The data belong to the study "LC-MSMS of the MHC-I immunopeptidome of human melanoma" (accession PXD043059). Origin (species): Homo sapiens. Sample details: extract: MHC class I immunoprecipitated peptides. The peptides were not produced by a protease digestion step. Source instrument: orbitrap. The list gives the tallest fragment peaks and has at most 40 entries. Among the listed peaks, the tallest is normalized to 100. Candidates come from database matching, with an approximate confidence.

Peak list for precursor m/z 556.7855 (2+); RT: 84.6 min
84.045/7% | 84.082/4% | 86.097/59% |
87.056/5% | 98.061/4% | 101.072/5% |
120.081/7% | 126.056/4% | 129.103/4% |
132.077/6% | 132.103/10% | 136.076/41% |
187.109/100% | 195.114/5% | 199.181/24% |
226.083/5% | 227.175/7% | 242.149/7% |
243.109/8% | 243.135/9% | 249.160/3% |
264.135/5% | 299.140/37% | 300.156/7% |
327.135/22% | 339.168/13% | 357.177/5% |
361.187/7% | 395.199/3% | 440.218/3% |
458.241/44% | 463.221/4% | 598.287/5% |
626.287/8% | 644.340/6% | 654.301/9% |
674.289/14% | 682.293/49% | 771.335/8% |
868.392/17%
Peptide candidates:
1) YYIEGINQL (confidence 98%)
PTMs: none; Calculated mass: 1111.5550 Da; Share of listed intensity explained: 40%; Backbone bonds with an ion: 4 of 8; From protein: Pro-neuregulin-2, membrane-bound isoform (NRG2, O14511); Order taken from the database: E4-G5, I6-Q8
Marked peaks:
  132.103 y1 +L
  327.135 b2 +YY
  440.218 b3 +I
  626.287 b5 +EG
  242.149 y2-H2O
  243.135 y2-NH3
  357.177 y3-NH3
  299.140 a2
  598.287 a5
  300.156 int(IEG)
  463.221 int(YIEG)
  84.045 immonium E-H2O
  86.097 immonium L/I
  87.056 immonium N
  101.072 immonium Q
  136.076 immonium Y